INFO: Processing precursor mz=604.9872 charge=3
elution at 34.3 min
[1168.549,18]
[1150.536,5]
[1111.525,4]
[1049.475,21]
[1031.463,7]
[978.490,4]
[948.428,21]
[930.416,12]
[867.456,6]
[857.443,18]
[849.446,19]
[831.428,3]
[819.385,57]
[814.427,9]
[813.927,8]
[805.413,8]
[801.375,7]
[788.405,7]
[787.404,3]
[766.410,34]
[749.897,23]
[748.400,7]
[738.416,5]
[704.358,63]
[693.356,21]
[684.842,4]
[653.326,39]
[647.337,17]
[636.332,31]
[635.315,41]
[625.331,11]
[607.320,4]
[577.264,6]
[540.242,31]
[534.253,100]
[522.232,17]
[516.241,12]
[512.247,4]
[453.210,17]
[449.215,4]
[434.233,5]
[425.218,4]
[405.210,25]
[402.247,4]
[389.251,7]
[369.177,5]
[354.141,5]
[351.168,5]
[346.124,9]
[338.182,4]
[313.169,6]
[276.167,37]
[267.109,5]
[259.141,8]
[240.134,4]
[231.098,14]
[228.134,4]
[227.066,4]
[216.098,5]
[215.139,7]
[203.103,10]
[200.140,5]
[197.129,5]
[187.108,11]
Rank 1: VSQLNPELTREEIER - 90%
Modified residues: none
Molecular formula: C76H129N23O28
Theoretical neutral mass: 1811.9377 Da
Mass error: +1.1 ppm
From protein: DNA helicase, putative (CT1622, Q8KC08)
Residues: 485-499
Annotation:
636.332 y10++
749.897 y12++
693.356 y11++
857.443 y14++
187.108 b2
625.331 b11-H2O++
814.427 y13++ 13C
805.413 y13-NH3++
813.927 y13++
684.842 y11-NH3++
831.428 y6

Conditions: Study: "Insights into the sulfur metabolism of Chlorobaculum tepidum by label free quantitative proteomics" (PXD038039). Organism of origin: Chlorobaculum tepidum TLS. Experimental condition: material: extracellular sulfur globules; time: 40 hours post incubation. Protease for the digest: trypsin. Fragmentation: HCD.